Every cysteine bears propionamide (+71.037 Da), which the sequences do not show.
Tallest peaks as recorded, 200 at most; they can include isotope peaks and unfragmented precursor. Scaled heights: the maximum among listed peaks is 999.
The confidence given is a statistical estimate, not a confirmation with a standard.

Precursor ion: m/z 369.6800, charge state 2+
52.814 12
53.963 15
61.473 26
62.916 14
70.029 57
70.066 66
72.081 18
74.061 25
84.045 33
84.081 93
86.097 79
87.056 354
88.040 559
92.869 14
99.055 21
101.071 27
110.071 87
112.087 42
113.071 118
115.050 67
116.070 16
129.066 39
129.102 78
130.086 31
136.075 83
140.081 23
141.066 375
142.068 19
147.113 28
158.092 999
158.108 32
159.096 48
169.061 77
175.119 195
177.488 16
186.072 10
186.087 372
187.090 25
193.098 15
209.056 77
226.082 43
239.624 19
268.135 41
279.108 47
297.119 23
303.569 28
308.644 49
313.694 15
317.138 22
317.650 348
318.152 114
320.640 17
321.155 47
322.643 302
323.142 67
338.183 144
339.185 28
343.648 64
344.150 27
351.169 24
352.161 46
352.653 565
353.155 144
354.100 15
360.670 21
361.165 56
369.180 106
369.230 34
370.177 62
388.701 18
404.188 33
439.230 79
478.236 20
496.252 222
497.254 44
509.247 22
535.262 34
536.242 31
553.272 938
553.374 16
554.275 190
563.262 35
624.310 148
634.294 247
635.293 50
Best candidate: NAGGTYR
Estimated confidence: almost certain, 99%
Competing matches: none close
Theoretical neutral mass: 737.3457 Da
Precursor mass error: -0.3 ppm
Explained intensity: 50%
Bonds covered: 6 of 6
Source protein: Serine/threonine-protein phosphatase CPPED1 (CPPED1, Q58DC0)
Location: 250-256
Species: Bos taurus
Observed mass: 737.345 Da
Residues the ladder does not order: none
Annotated peaks:
74.06	Imm-T
87.06	a1+
101.07	int(AG-CO)
112.09	Imm-R-NH3
115.05	int(GG)
129.07	int(AG)
136.08	Imm-Y
158.09	a2+
159.10	a2+ isotope
169.06	b2-NH3+
175.12	y1+
186.09	b2+
187.09	b2+ isotope
226.08	b3-NH3+
239.62	y4-H2O++
268.14	y5-H2O++
321.16	y2-NH3+
338.18	y2+
339.19	y2+ isotope
361.17	precursor-NH3++
439.23	y3+
478.24	y4-H2O+
496.25	y4+
497.25	y4+ isotope
535.26	y5-H2O+
536.24	y5-NH3+
553.27	y5+
554.28	y5+ isotope
624.31	y6+

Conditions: Sample organism: Bos taurus. Experimental condition: strain: German Holstein; material: kidney cortex and medulla; medium: total mixed ration, 15% crude protein. The digest was prepared with trypsin. Spectrometer: Q Exactive HF.